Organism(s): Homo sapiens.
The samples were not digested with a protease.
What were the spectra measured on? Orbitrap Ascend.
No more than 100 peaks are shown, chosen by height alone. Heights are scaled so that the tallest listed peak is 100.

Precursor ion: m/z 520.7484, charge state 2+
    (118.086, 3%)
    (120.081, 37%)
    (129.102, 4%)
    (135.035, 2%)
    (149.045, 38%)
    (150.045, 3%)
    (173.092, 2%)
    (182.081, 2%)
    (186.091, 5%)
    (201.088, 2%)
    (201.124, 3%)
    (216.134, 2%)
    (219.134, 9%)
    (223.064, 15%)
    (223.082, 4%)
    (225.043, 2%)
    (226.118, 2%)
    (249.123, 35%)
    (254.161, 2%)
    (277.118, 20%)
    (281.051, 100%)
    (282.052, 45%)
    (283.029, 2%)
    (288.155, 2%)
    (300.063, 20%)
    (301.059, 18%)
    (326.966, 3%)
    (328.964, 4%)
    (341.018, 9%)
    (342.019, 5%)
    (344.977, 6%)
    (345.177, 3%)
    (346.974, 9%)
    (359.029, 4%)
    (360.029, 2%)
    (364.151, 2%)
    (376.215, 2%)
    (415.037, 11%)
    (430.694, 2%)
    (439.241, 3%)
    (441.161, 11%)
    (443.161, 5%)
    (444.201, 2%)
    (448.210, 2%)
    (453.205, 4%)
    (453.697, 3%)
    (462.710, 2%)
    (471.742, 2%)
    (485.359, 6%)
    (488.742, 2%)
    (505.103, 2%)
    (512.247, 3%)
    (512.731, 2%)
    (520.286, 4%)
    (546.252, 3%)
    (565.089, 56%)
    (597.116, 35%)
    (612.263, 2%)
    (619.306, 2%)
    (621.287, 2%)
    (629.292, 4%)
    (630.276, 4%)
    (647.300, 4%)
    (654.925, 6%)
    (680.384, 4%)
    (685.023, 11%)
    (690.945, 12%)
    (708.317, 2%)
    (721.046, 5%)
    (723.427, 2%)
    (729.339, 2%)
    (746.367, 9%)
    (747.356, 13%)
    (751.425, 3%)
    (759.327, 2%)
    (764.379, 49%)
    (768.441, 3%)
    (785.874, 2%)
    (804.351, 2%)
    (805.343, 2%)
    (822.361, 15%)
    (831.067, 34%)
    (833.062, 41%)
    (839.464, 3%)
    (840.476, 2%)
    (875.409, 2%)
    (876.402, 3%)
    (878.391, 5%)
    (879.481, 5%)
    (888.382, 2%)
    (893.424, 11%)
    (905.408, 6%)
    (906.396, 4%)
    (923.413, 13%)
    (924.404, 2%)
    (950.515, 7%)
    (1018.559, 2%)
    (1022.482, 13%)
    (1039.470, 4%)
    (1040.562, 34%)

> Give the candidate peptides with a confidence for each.
  FESKESNTV - very strong, 99%

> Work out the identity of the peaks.
764.379 [y_7], 120.081 [Imm-F], 249.123 [a_2], 277.118 [b_2], 822.361 [b_7], 747.356 [y_7-NH3], 923.413 [b_8], 893.424 [y_8], 746.367 [y_7-H2O], 219.134 [y_2], 905.408 [b_8-H2O], 453.205 [b_8-H2O^2], 876.402 [y_8-NH3], 118.086 [y_1], 453.697 [b_8-NH3^2], 345.177 [int(ESK)], 201.124 [y_2-H2O], 621.287 [b_5], 804.351 [b_7-H2O], 875.409 [y_8-H2O], 364.151 [b_3], 805.343 [b_7-NH3], 708.317 [b_6]